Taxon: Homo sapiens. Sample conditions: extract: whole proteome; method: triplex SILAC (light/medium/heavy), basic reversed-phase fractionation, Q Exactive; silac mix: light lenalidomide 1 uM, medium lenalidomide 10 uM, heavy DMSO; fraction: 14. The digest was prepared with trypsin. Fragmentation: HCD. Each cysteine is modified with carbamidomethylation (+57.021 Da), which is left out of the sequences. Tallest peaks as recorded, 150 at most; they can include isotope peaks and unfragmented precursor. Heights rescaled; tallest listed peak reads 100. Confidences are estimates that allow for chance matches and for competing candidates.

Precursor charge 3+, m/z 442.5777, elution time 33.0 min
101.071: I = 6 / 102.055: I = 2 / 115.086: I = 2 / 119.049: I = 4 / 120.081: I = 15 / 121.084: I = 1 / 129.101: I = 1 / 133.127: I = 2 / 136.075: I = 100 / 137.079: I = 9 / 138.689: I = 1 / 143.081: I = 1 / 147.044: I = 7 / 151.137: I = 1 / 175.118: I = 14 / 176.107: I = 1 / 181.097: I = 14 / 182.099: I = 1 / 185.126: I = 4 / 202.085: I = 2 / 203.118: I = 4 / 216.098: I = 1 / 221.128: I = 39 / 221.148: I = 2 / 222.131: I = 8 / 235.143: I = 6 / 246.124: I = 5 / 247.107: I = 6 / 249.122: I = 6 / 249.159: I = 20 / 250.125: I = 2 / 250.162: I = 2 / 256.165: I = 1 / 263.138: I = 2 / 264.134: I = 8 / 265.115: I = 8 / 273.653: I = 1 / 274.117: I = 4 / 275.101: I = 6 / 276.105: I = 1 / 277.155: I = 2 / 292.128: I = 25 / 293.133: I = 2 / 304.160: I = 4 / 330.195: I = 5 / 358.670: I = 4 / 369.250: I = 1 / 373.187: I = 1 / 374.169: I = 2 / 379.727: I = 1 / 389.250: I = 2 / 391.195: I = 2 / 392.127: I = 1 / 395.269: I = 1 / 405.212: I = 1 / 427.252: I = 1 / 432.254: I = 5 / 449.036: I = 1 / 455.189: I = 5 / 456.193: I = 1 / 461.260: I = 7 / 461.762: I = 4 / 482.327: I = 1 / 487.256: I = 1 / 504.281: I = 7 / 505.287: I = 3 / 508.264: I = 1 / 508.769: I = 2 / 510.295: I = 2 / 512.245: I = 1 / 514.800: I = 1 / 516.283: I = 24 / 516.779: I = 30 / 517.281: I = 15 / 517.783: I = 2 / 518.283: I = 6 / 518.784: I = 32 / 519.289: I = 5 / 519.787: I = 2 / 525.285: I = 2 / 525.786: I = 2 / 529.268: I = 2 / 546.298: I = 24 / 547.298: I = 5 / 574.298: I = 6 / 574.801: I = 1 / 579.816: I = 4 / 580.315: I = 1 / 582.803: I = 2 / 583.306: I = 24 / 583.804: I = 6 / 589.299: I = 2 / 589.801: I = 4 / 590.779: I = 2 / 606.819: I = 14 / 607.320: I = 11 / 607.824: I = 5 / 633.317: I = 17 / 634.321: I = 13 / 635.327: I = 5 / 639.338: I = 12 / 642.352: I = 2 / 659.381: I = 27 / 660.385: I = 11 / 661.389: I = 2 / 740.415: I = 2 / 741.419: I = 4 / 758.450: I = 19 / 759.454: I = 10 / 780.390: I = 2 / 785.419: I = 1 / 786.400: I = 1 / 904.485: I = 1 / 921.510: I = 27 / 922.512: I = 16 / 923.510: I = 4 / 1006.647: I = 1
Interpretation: IYQYVINKER
Confidence in the match: 99%
Next best: none found
Molecular formula: C61H96N16O17 | Calculated monoisotopic mass: 1324.7139 Da | Precursor error: -2.0 ppm | Matched intensity: 61% | Protein match: CTP synthase 1 (CTPS1, P17812) | Residues: 93-102 | Measured neutral mass: 1324.711 Da | Residues whose order the peaks leave open: none
Peak assignments:
101.071 Q immonium
102.055 E immonium
136.075 Y immonium
137.079 Y immonium isotope
175.118 y(1)
235.143 int YV-CO
249.159 a(2)
250.162 a(2) isotope
263.138 int YV
264.134 int YQ-CO
273.653 y(4)++
277.155 b(2)
292.128 int YQ
293.133 int YQ isotope
304.160 y(2)
330.195 y(5)++
379.727 y(6)++
391.195 int QYV
405.212 b(3)
432.254 y(3)
455.189 int YQY
456.193 int YQY isotope
461.260 y(7)++
461.762 y(7)++ isotope
504.281 int QYVI
505.287 int QYVI isotope
516.283 y(8)-H2O++
516.779 y(8)-NH3++
517.281 y(8)-NH3++ isotope
517.783 y(8)-NH3++ 2nd isotope
525.285 y(8)++
525.786 y(8)++ isotope
529.268 y(4)-NH3
546.298 y(4)
547.298 y(4) isotope
606.819 y(9)++
607.320 y(9)++ isotope
607.824 y(9)++ 2nd isotope
642.352 y(5)-NH3
659.381 y(5)
660.385 y(5) isotope
661.389 y(5) 2nd isotope
741.419 y(6)-NH3
758.450 y(6)
759.454 y(6) isotope
904.485 y(7)-NH3
921.510 y(7)
922.512 y(7) isotope
923.510 y(7) 2nd isotope